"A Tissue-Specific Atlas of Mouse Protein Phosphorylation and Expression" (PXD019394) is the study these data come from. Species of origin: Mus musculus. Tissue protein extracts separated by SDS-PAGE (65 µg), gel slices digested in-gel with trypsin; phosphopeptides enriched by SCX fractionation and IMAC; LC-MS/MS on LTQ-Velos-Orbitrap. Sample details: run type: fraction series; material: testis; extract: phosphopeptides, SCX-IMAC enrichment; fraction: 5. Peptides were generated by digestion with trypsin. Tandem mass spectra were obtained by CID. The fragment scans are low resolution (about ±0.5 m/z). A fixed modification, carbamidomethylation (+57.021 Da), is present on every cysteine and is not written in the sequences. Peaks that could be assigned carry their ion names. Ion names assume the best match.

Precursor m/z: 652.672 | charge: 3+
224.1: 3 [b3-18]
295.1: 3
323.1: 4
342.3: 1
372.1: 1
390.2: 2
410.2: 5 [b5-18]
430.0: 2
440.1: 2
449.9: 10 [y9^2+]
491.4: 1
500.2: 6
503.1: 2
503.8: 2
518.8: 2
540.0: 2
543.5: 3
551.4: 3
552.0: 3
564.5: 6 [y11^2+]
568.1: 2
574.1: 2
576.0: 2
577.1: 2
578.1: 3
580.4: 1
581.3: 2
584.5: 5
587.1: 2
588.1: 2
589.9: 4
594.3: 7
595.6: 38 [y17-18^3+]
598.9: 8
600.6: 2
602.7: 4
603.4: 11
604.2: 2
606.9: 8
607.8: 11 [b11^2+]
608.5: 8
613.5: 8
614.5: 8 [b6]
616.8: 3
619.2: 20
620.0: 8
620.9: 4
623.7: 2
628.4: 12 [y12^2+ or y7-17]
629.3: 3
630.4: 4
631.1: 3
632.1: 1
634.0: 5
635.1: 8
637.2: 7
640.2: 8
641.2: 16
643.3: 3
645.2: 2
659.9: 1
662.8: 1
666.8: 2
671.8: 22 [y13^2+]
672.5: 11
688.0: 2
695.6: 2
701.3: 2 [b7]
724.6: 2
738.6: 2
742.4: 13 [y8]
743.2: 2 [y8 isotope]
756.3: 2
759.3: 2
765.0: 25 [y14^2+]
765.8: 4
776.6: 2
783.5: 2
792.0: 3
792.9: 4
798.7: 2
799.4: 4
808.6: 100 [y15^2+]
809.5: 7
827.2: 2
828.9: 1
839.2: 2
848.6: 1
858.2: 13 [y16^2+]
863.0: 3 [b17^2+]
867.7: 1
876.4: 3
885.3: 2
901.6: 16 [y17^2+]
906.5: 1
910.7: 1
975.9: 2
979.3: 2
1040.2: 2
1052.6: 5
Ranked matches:
1. GPSVSWSQQTRPAAAVTGR (99%)
Modified residues: none | Formula: C83H134N28O27 | Explained intensity: 49% | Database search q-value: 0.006 | Protein match: Centrosomal protein CCDC61 (Ccdc61, Q3UJV1) | Protein positions: 377-395 | Species: Mus musculus | Neutral mass: 1954.994 Da | Order taken from the database: G1-P2, Q9-T10, P12-T17, G18-R19